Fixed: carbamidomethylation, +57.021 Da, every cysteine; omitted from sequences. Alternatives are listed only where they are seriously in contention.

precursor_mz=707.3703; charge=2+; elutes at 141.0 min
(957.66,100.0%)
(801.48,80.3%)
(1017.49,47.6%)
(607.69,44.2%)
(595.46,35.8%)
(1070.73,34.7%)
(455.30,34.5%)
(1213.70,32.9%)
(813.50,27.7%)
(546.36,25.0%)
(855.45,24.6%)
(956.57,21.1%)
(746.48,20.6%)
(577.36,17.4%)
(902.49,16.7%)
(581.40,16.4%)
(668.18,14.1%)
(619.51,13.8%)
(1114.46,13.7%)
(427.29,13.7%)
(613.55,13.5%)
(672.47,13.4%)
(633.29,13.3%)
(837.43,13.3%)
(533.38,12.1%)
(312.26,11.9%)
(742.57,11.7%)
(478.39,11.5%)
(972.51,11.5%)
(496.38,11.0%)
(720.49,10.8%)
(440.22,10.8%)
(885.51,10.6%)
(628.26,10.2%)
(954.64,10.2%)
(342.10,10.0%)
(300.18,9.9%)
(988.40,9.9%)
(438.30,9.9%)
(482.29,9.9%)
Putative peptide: VTPVDGVLSHMMK, 99%
Mods: none
Calculated mass: 1412.7156 Da
Intensity explained: 25%
Bond coverage: 6 of 12
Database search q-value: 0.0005
Annotation: 546.36 (y4), 607.69 (y11 2+), 633.29 (y5), 746.48 (y6), 885.51 (y8-NH3), 902.49 (y8), 1017.49 (y9), 1213.70 (y11)

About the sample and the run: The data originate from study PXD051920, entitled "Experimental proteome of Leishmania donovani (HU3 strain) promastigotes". Sample: Leishmania donovani. Sample conditions: strain: HU3; material: promastigote cells; time: mid-logarithmic growth phase; medium: RPMI with 10% fetal bovine serum and hemin. Cleaved with trypsin. Spectra from LTQ Orbitrap Velos. MS2 resolution: low (0.5 m/z tolerance).